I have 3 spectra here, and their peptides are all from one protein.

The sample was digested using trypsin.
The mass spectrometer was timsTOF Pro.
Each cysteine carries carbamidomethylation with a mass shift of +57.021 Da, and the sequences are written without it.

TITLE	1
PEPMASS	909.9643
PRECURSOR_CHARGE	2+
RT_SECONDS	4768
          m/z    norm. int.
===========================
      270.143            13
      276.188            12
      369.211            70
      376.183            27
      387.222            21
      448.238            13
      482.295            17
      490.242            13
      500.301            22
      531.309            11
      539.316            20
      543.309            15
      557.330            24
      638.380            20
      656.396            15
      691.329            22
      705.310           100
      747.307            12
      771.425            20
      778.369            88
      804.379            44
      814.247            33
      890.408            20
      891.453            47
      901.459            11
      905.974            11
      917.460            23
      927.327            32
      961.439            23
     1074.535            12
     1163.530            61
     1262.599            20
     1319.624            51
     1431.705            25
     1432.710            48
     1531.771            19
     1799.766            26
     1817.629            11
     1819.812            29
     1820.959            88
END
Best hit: SISVLGVDMLVTDNNNK, high, 99%
Interpreted peaks: b3-H2O = 270.143 | b4-H2O = 369.211 | b4 = 387.222 | b5-H2O = 482.295 | b5 = 500.301 | b6-H2O = 539.316 | b6 = 557.330 | b7-H2O = 638.380 | b7 = 656.396 | y6 = 705.310 | b8 = 771.425 | y7 = 804.379 | precursor-NH3++ = 901.459 | y8 = 917.460 | y10 = 1163.530 | y11 = 1262.599 | y12 = 1319.624 | y13 = 1432.710 | y14 = 1531.771

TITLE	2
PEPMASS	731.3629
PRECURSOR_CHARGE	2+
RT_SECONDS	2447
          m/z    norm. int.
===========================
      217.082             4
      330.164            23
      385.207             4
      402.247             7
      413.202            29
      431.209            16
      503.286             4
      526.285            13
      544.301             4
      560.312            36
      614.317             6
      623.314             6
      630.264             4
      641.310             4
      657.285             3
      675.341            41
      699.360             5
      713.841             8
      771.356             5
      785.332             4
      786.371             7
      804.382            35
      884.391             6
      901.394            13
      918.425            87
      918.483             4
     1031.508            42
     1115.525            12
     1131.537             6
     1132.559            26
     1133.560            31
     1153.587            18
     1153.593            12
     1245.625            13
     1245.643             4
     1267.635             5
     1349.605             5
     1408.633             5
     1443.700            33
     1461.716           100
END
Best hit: TDITLNEDGTINR, high, 99%
Interpreted peaks: b2 = 217.082 | b3 = 330.164 | y3 = 402.247 | b4-H2O = 413.202 | b4 = 431.209 | y4 = 503.286 | b5-H2O = 526.285 | b5 = 544.301 | y5 = 560.312 | y11-H2O++ = 614.317 | y11++ = 623.314 | b6-NH3 = 641.310 | y6 = 675.341 | y7-H2O = 786.371 | y7 = 804.382 | b8-H2O = 884.391 | y8-NH3 = 901.394 | y8 = 918.425 | y9 = 1031.508 | y10-NH3 = 1115.525 | y10 = 1132.559 | y10 13C = 1133.560 | y11 = 1245.643 | precursor = 1461.716

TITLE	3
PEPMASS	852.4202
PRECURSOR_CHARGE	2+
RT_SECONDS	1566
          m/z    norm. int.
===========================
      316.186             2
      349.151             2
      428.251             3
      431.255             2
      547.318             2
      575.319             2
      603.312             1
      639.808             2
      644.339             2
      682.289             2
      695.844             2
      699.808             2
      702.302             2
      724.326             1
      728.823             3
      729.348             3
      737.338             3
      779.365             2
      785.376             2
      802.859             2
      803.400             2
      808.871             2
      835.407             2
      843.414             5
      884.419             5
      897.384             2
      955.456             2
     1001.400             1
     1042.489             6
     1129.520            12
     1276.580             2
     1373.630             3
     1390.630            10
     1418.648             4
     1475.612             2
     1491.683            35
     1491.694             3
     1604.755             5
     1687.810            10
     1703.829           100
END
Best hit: VITNFSSAHDNSGNLK, high, 99%
Interpreted peaks: internal NFS = 349.151 | b4 = 428.251 | y4 = 431.255 | b5 = 575.319 | b6-H2O = 644.339 | y7-H2O = 729.348 | y14-H2O++ = 737.338 | b15++ = 779.365 | b8-NH3 = 803.400 | precursor-H2O++ = 843.414 | y8 = 884.419 | y9 = 955.456 | y10 = 1042.489 | y11 = 1129.520 | y12 = 1276.580 | y13 = 1390.630 | y14 = 1491.683 | y15 = 1604.755 | precursor = 1703.829

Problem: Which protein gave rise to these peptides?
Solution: protein-glutamine gamma-glutamyltransferase (LOC113042211, A0A6P6JEP3, Carassius auratus).

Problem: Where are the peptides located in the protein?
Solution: SISVLGVDMLVTDNNNK (38-54), VITNFSSAHDNSGNLK (326-341), TDITLNEDGTINR (342-354).

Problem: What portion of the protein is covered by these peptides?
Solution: 6% (46 of 715 residues).